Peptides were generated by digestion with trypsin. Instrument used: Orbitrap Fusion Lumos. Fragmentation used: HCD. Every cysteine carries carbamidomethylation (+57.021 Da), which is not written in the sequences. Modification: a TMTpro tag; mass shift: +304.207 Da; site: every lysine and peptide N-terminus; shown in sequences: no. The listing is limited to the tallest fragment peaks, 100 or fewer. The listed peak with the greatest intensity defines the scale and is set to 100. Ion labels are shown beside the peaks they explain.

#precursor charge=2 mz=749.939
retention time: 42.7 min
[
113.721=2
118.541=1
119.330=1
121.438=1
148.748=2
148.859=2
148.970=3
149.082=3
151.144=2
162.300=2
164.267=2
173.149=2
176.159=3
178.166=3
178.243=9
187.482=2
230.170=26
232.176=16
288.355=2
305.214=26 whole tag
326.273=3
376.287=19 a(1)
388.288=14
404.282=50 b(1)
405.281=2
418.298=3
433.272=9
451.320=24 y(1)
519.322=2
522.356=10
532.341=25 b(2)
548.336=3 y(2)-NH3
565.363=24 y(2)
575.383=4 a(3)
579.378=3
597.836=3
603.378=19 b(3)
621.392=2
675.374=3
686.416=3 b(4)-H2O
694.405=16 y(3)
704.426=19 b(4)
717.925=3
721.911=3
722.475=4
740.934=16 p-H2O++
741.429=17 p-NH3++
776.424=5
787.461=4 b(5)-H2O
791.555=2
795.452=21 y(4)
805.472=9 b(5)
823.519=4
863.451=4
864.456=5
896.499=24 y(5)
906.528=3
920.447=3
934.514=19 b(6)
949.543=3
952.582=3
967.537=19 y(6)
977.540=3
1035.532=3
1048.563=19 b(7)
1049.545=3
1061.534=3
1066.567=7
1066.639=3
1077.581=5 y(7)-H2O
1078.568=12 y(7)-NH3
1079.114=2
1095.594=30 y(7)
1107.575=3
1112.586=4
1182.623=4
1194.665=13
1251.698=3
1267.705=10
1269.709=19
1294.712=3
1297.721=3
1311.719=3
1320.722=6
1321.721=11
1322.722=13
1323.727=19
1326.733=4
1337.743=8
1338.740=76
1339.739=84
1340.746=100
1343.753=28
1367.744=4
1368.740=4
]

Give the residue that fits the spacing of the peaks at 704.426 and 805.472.
The difference is 101.046, which corresponds to threonine (T), residue mass 101.048.

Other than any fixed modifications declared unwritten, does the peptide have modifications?
None to report.

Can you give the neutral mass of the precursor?
1497.863 Da, found by subtracting 1.00728 from the m/z and multiplying the difference by 2.

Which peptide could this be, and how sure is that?
VQATTENK (99%)

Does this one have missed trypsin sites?
It has none.